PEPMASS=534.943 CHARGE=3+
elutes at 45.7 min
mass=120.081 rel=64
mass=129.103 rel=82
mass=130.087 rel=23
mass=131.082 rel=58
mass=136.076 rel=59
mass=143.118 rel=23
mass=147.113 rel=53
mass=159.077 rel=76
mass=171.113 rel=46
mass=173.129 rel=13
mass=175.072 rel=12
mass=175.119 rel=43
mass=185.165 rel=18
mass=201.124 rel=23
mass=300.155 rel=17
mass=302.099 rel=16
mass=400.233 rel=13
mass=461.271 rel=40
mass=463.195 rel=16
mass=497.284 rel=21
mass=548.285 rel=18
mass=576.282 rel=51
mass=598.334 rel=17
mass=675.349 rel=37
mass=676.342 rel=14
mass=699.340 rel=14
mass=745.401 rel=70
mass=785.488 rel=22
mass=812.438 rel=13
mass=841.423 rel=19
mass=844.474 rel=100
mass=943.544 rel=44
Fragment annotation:
147.11: y1 +K
461.27: y4 +NSL
598.33: y5 +H
745.40: y6 +F
844.47: y7 +V
943.54: y8 +V
159.08: b2 +TG
129.10: y1-H2O
130.09: y1-NH3
131.08: a2
173.13: SL-CO internal
201.12: SL internal
300.16: ADL internal
302.10: DAD internal
120.08: imm. F
Assignment: TGSDADLVVFHNSLK 99%
Calculated monoisotopic mass: 1601.8049 Da
Protein match: 2'-5'-oligoadenylate synthase 2 (OAS2, P29728)
Taxon: Homo sapiens
Precursor neutral mass: 1601.807 Da

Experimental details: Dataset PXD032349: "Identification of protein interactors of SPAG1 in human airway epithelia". Organism of origin: Homo sapiens. Peptides were generated by digestion with trypsin. Mass spectrometer Q Exactive HF, fragmentation HCD.